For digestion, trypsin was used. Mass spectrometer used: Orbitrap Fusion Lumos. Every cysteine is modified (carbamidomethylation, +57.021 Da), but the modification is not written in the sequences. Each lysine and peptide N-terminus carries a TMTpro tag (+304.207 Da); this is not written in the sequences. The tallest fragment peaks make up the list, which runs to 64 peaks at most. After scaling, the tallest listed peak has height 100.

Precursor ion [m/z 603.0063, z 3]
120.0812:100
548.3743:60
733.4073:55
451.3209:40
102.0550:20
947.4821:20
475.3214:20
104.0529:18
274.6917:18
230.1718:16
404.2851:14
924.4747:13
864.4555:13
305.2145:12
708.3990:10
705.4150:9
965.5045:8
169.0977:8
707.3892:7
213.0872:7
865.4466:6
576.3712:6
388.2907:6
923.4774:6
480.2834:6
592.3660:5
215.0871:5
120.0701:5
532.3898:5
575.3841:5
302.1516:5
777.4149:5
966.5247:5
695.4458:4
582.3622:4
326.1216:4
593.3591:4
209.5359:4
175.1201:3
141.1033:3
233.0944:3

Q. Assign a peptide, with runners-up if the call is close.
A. VAEEMTFFPK
Probability correct: 99%

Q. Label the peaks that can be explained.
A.
* 451.32 = y_1
* 548.37 = y_2
* 274.69 = y_2^2
* 695.45 = y_3
* 404.29 = b_1
* 475.32 = b_2
* 733.41 = b_4
* 864.46 = b_5
* 965.50 = b_6
* 947.48 = b_6-H2O
* 576.37 = a_3
* 705.42 = a_4
* 215.09 = int MT-H2O
* 233.09 = int MT
* 102.06 = imm. E
* 104.05 = imm. M
* 120.08 = imm. F
* 305.21 = cleaved tag

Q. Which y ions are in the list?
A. y1, y2 and y3.

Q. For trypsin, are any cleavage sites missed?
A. There are none.

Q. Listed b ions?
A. b1, b2, b4, b5 and b6.